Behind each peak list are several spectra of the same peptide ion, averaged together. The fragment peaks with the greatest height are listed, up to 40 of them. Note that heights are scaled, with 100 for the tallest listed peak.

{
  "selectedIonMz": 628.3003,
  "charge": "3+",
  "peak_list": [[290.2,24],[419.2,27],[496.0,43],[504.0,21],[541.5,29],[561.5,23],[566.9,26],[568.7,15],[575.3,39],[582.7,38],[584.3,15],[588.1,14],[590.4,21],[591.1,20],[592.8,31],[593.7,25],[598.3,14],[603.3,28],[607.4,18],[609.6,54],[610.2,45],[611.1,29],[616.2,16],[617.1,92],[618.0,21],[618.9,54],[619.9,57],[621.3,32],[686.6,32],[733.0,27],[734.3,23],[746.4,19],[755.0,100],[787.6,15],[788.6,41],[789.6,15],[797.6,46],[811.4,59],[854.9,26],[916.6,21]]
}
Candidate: NFLHC[+57.0215]LINHLSDEDR 99%
Modifications: carbamidomethylation on C5; Chemical formula: C80H123N25O26S; Share of listed intensity explained: 41%; Cleavages seen: 9 of 14; From protein: rDNA transcriptional regulator pol5 (pol5, O60094); Position in protein: 319-333
Peaks accounted for:
* 755.0 = y12^2
* 811.4 = y13^2
* 797.6 = b13^2
* 788.6 = b13-18^2
* 575.3 = b9^2
* 621.3 = y5
* 686.6 = y11^2
* 603.3 = y5-18
* 733.0 = b12^2
* 419.2 = y3
* 854.9 = b14^2
* 290.2 = y2
* 734.3 = y6
* 590.4 = y14^3

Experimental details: The material is from Schizosaccharomyces pombe. Fragmentation technique: CID. The fragment scans are low resolution (about ±0.5 m/z).